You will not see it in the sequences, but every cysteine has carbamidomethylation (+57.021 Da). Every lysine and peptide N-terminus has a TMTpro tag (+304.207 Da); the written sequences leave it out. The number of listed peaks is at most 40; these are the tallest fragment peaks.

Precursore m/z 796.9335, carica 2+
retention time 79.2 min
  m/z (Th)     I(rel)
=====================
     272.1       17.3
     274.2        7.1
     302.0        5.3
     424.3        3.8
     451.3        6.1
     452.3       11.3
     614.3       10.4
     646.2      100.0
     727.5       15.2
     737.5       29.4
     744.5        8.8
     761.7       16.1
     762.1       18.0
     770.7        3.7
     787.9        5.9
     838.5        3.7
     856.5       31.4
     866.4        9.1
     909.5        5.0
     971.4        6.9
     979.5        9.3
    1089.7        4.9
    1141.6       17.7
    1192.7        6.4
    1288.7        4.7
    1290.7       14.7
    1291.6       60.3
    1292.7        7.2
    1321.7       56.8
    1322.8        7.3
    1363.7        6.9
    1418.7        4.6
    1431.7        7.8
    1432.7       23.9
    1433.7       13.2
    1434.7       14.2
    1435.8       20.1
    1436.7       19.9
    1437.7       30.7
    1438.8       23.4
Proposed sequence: FGLDEIGGVEPR (0.99)
PTMs: only the fixed ones
Precursor mass error: -0.4 ppm
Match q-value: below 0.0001
Protein match: DNA repair protein RecN (KY5_1680c, A0A291Q588)
Protein's organism: Streptomyces formicae
Precursor neutral mass: 1591.852 Da
Order not fixed by the main ion series: G2-L3, G7-V9
Ions assigned: 272.1 -> y2, 424.3 -> a1, 452.3 -> b1, 614.3 -> y6, 727.5 -> y7, 737.5 -> b4, 787.9 -> precursor-H2O++, 856.5 -> y8, 866.4 -> b5, 971.4 -> y9, 979.5 -> b6, 1141.6 -> y11, 1192.7 -> b9, 1321.7 -> b10, 1322.8 -> b10 13C, 1418.7 -> b11

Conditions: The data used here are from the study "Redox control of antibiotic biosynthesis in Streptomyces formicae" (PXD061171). The sample was obtained from Streptomyces formicae. Proteins were proteolysed with trypsin. Run on Orbitrap Eclipse, fragmented with CID. Fragment m/z values are accurate only to about 0.5.